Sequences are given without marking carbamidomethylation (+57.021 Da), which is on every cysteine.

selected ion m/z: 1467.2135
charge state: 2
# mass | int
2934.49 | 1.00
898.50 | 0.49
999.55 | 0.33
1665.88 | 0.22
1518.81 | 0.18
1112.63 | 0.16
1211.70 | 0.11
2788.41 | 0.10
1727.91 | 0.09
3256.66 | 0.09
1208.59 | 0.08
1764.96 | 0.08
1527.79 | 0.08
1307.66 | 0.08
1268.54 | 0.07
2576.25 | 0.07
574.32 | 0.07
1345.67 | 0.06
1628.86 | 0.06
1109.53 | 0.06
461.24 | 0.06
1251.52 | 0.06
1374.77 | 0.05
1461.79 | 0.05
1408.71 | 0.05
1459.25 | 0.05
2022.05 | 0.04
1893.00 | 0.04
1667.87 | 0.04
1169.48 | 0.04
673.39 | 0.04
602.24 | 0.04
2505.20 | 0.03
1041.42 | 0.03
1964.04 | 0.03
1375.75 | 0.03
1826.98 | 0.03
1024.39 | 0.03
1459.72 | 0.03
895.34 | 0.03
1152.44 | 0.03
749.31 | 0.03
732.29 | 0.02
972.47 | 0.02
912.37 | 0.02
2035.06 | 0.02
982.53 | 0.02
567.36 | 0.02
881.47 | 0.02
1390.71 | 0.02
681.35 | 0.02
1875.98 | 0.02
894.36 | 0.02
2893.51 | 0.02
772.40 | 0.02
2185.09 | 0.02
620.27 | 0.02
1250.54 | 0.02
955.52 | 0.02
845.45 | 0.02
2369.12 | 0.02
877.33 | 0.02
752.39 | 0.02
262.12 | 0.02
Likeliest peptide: FNTQEEYEQVFGSYVITPQVLNEAK (prob. 99%)
Mods: none
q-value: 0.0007
Protein: Multifunctional protein CAD (NEMVEDRAFT_v1g189113, A7SF31)
Position in protein: 2138-2162
Protein's organism: Nematostella vectensis
Order not shown by the fragments: F1-N2, T3-E5, P18-Q19, N22-K25
Assigned peaks:
mz,ion
262.12,b2
461.24,y4
574.32,y5
620.27,b5
673.39,y6
681.35,internal PQVLNE
732.29,b6-NH3
749.31,b6
881.47,y8-NH3
894.36,b7-H2O
895.34,b7-NH3
898.50,y8
912.37,b7
982.53,y9-NH3
999.55,y9
1024.39,b8-NH3
1041.42,b8
1112.63,y10
1152.44,b9-NH3
1169.48,b9
1211.70,y11
1250.54,b10-H2O
1251.52,b10-NH3
1268.54,b10
1374.77,y12
1461.79,y13
1518.81,y14
1665.88,y15
1764.96,y16
1875.98,y17-NH3
1893.00,y17
2022.05,y18

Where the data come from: The sample under study is from Nematostella vectensis. Proteins were cut into peptides with trypsin. Instrument for these spectra: Q Exactive. Fragment m/z values are singly charged equivalents where a charge could be assigned, and as recorded otherwise.